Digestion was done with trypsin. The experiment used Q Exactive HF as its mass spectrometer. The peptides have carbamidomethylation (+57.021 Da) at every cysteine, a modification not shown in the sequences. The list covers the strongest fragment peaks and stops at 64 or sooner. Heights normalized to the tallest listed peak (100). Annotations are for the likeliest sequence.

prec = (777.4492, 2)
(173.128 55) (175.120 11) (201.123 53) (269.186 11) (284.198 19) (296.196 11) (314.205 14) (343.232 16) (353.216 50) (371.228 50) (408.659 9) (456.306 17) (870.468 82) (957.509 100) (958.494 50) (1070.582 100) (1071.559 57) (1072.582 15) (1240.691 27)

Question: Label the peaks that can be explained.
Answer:
| m/z | ion |
|---|---|
| 173.13 | a2 |
| 175.12 | y1 |
| 201.12 | b2 |
| 284.20 | internal-LLG |
| 296.20 | b3-H2O |
| 314.21 | b3 |
| 343.23 | a4 |
| 353.22 | b4-H2O |
| 371.23 | b4 |
| 870.47 | y8 |
| 957.51 | y9 |
| 1070.58 | y10 |
| 1240.69 | y12 |

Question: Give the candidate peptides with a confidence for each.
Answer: SLLGIISPIAGEVER
Reliability: very strong

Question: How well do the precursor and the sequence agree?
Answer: The calculated value is m/z 777.4485, and the resulting error is +0.9 ppm.

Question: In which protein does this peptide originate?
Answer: ABC transporter, ATP-binding protein (SPD_0671, A0A0H2ZN36, Streptococcus pneumoniae), residues 368 to 382.

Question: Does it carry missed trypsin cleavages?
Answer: No.

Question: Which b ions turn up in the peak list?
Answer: b2, b3 and b4.